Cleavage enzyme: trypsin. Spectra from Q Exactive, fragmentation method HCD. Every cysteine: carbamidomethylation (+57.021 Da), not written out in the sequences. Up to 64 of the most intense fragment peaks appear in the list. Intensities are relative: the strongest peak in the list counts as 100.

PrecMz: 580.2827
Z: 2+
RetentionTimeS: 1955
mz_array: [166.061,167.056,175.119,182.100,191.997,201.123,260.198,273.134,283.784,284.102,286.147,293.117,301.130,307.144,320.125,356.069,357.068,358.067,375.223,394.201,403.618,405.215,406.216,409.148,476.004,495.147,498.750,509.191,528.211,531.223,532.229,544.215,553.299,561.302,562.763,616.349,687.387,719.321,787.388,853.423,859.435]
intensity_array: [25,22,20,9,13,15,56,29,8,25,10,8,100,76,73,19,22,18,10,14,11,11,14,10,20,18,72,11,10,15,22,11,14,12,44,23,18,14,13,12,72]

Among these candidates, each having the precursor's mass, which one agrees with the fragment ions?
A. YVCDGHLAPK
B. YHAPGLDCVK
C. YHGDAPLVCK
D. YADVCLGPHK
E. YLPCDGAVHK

YHGDAPLVCK, option C. Totals of matched b and y ions: 1 for A, 4 for B, 9 for C, 1 for D and 1 for E.

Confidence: 0.99
Peaks accounted for: 273.134 = a2+, 301.130 = b2+, 307.144 = y2+, 406.216 = y3+, 498.750 = y9++, 544.215 = b5+, 616.349 = y5+, 687.387 = y6+, 853.423 = b8+, 859.435 = y8+